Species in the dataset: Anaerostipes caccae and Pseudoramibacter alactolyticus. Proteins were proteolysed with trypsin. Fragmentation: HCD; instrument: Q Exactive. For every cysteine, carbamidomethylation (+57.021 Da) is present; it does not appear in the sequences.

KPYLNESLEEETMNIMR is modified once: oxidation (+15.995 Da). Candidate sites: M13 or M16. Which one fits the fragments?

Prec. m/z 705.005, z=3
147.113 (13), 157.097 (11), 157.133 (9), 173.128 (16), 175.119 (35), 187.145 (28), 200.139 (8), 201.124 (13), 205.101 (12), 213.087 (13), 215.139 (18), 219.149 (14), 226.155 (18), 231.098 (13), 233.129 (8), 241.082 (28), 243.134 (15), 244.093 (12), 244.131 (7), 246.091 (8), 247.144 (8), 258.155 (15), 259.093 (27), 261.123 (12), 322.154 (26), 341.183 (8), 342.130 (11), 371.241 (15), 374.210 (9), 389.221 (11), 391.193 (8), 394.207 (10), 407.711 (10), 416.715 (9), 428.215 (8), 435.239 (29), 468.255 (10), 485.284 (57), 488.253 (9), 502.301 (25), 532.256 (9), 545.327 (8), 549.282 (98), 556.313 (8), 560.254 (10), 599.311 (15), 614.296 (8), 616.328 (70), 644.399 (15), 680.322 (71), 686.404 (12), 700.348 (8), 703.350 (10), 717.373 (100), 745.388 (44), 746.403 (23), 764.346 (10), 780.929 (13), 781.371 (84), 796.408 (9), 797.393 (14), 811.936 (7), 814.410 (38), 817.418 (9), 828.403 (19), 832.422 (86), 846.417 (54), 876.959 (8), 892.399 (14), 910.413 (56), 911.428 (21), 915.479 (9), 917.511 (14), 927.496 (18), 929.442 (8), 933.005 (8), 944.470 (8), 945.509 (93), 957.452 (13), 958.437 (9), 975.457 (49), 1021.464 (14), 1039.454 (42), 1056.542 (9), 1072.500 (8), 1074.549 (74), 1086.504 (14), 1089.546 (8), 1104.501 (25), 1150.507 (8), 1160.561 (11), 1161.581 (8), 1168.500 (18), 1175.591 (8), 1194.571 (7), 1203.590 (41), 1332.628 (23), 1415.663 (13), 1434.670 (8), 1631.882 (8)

The modification lies on M16, hence KPYLNESLEEETMNIM[Oxidation]R. Modification at M16 explains y2+ at 322.154, y3+ at 435.239 and y4+ at 549.282; modification at M13 does not.

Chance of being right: 99%
Labelled peaks:
175.119,y1+ +R
322.154,y2+ +M[Oxidation]
435.239,y3+ +I
549.282,y4+ +N
680.322,y5+ +M
781.371,y6+ +T
391.193,y6++
910.413,y7+ +E
1039.454,y8+ +E
1168.500,y9+ +E
226.155,b2+ +KP
389.221,b3+ +Y
502.301,b4+ +L
745.388,b6+ +NE
832.422,b7+ +S
416.715,b7++
945.509,b8+ +L
1074.549,b9+ +E
1203.590,b10+ +E
1332.628,b11+ +E
258.155,y2-CH4SO+
371.241,y3-CH4SO+
485.284,y4-CH4SO+
532.256,y4-NH3+
616.328,y5-CH4SO+
717.373,y6-CH4SO+
764.346,y6-NH3+
846.417,y7-CH4SO+
892.399,y7-H2O+
975.457,y8-CH4SO+
1104.501,y9-CH4SO+
814.410,b7-H2O+
407.711,b7-H2O++
927.496,b8-H2O+
1056.542,b9-H2O+
1415.663,b12-H2O+
917.511,a8+
1175.591,a10+
173.128,internal SL-CO
201.124,internal SL
213.087,internal ET-H2O
215.139,internal LE-CO
231.098,internal ET
233.129,internal PY-CO
241.082,internal EE-H2O
243.134,internal LE
244.093,internal NE
246.091,internal MN
259.093,internal EE
261.123,internal PY
374.210,internal PYL
488.253,internal PYLN